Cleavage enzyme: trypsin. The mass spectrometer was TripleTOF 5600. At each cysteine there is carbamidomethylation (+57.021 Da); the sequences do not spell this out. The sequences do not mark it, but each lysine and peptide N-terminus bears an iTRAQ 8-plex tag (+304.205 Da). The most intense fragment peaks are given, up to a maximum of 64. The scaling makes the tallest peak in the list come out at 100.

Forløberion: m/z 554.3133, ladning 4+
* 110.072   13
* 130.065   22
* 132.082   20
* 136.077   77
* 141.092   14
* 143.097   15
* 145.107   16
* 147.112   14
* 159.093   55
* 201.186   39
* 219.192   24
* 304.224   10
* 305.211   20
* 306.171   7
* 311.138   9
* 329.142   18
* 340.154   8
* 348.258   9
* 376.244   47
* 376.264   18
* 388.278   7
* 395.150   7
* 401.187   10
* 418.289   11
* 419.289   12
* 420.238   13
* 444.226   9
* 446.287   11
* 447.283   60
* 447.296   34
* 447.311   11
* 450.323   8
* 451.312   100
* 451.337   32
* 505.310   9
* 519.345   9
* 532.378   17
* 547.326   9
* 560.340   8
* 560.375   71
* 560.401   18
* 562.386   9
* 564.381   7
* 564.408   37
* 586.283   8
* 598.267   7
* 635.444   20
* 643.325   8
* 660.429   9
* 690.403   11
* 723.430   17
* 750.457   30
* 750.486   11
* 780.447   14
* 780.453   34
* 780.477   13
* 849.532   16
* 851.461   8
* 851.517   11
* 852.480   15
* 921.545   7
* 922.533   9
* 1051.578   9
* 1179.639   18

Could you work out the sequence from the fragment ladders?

From precursor m/z 554.3133 and charge 4+, the neutral mass comes to 2213.224 Da.

The y ions, taken from the C-terminus, build up from water plus a proton (19.018):
y1 451.312: +432.294 = K(+304.21)
y2 564.408: +113.096 = L/I
y3 635.444: +71.036 = A
y4 750.457: +115.013 = D
y5 849.532: +99.075 = V
Subtracting the last y ion from MH+: 1364.70 = unidentified residues

b-ion series, N-terminus onward, starting at 1.007 (a proton):
b1 376.244: +375.237 = A with the terminal +304.21
b2 447.283: +71.039 = A
b3 560.375: +113.092 = L/I
b4 723.430: +163.055 = Y
b5 780.453: +57.023 = G
b7 922.533: +142.080 = maybe A + A
b8 1051.578: +129.045 = E
b9 1179.639: +128.061 = Q

From b 1179.639, y 849.532 and the neutral mass: 186.07 = W

These singly charged ions give only part of the sequence: AALYG<gap 142.080>EQWVDALK. Leu and Ile weigh the same, so both are written L.

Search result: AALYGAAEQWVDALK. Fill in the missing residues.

The gap of 142.080 is AA, calculated 142.074.
Its calculated mass is 2213.231 Da, and the precursor gives 2213.224.

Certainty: high
Assigned peaks:
  451.312 y(1)
  136.077 imm(Y)
  560.375 b(3)
  447.283 b(2)
  159.093 imm(W)
  376.244 b(1)
  564.408 y(2)
  780.453 b(5)
  750.457 y(4)
  635.444 y(3)
  305.211 tag ion
  329.142 internal AEQ
  1179.639 b(9)
  532.378 a(3)
  723.430 b(4)
  849.532 y(5)
  419.289 a(2)
  348.258 a(1)
  922.533 b(7)
  1051.578 b(8)